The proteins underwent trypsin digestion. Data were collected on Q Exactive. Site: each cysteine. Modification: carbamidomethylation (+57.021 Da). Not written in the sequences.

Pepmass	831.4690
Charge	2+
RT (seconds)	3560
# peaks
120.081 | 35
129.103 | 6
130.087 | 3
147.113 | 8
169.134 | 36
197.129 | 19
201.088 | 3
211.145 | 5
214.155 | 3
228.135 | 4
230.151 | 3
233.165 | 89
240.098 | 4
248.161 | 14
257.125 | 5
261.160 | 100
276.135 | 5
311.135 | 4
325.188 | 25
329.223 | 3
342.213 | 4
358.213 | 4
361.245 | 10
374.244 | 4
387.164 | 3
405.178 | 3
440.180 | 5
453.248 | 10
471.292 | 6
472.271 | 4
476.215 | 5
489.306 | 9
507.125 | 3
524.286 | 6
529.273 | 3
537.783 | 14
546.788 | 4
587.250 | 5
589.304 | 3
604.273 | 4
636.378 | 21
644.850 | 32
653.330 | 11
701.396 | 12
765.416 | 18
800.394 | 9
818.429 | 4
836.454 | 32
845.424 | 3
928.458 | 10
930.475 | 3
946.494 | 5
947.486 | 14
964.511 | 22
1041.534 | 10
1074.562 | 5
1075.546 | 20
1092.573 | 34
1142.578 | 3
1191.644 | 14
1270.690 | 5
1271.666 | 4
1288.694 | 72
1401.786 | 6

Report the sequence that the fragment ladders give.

Precursor (2+) at m/z 831.4690: neutral mass 1660.923 Da.

From the C-terminus, the y series, with water plus one proton (19.018) as its origin:
y1 147.113: +128.095 = K
y2 248.161: +101.048 = T
y3 361.245: +113.084 = L/I
y4 489.306: +128.061 = Q
y5 636.378: +147.072 = F
y6 765.416: +129.038 = E
y7 836.454: +71.038 = A
y8 964.511: +128.057 = Q
y9 1092.573: +128.062 = Q
y10 1191.644: +99.071 = V
y11 1288.694: +97.050 = P
y12 1401.786: +113.092 = L/I
Remainder from the last y ion to MH+: 260.14 = possibly F + L/I

b series | from N-terminus | start H+ (1.007):
b2 261.160: +260.153 = possibly F + L/I
b3 374.244: +113.084 = L/I
b4 471.292: +97.048 = P

Sequence with mass gaps: <gap 260.153>LPVQQAEFQLTK. Each L may be isoleucine.

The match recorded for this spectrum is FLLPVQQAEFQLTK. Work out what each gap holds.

FL weighs 260.152, for the gap of 260.153.
Its calculated mass is 1660.919 Da, and the precursor gives 1660.923.

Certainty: 99%
Identified fragments:
m/z 120.08: Imm-F
m/z 129.10: y1-H2O
m/z 130.09: y1-NH3
m/z 147.11: y1
m/z 169.13: int PV-CO
m/z 197.13: int PV
m/z 201.09: int AE
m/z 211.15: int LP
m/z 228.14: int VQ
m/z 230.15: y2-H2O
m/z 233.17: a2
m/z 248.16: y2
m/z 257.13: int QQ
m/z 261.16: b2
m/z 276.14: int FQ
m/z 325.19: int PVQ
m/z 361.25: y3
m/z 374.24: b3
m/z 387.16: int EFQ-H2O
m/z 405.18: int EFQ
m/z 453.25: int PVQQ
m/z 471.29: b4
m/z 472.27: y4-NH3
m/z 476.22: int QAEF
m/z 489.31: y4
m/z 524.29: int PVQQA
m/z 537.78: y9-H2O++
m/z 546.79: y9++
m/z 636.38: y5
m/z 644.85: y11++
m/z 653.33: int PVQQAE
m/z 701.40: y12++
m/z 765.42: y6
m/z 836.45: y7
m/z 946.49: y8-H2O
m/z 947.49: y8-NH3
m/z 964.51: y8
m/z 1074.56: y9-H2O
m/z 1075.55: y9-NH3
m/z 1092.57: y9
m/z 1191.64: y10
m/z 1270.69: y11-H2O
m/z 1271.67: y11-NH3
m/z 1288.69: y11
m/z 1401.79: y12